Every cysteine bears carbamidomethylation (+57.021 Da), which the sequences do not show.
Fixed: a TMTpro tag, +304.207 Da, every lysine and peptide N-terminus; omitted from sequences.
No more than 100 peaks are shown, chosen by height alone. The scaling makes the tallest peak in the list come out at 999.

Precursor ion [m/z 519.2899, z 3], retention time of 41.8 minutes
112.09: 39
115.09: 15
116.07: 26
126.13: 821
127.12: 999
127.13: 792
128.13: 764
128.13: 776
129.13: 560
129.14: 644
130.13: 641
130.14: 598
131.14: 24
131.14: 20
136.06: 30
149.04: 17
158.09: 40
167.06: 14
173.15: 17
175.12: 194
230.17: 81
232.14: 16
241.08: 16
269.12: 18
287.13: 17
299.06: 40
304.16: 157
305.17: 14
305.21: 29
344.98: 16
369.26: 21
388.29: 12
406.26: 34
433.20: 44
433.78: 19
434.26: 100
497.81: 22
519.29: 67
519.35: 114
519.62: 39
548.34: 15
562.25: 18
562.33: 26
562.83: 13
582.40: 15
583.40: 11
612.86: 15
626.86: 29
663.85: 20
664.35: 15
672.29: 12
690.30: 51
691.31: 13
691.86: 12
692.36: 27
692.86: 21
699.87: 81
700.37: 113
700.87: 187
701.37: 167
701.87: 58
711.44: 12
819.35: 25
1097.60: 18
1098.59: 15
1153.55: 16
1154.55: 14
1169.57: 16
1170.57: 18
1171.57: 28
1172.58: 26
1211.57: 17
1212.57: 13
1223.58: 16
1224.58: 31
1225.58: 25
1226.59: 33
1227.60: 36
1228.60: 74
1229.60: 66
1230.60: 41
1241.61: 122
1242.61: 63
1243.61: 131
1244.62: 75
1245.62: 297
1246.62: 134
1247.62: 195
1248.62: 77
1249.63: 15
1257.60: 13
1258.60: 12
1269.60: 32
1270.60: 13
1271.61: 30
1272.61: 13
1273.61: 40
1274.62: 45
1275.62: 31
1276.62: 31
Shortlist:
1) KEQEEER [99%]
Mods: only the fixed ones; Formula: C53[13C]14H112N14[15N]4O23; Calculated mass: 1554.8499 Da; Mass error: -1.3 ppm; Intensity explained: 69%; Cleavages seen: 6 of 6; Source protein: FAS-associated factor 1 (FAF1, Q9UNN5); Observed mass: 1554.848 Da; Residues whose order the peaks leave open: none
Labelled peaks:
112.09  imm. R-17
126.13  reporter
127.12  reporter
127.13  reporter
128.13  reporter
128.13  reporter
129.13  reporter
129.14  reporter
130.13  reporter
130.14  reporter
131.14  reporter
131.14  reporter
158.09  y1-17
175.12  y1
287.13  y2-17
304.16  y2
305.17  y2 iso1
305.21  tag ion
369.26  b1^2
433.20  y3
433.78  b2^2
497.81  b3^2
562.25  y4
562.33  b4^2
562.83  b4^2 iso1
626.86  b5^2
672.29  y5-18
690.30  y5
691.31  y5 iso1
819.35  y6

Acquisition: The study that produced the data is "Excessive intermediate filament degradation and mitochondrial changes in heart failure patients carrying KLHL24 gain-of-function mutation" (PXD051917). The analysed material came from Homo sapiens. Peptides were generated by digestion with trypsin. Spectra were recorded on Orbitrap Exploris 480 using HCD fragmentation.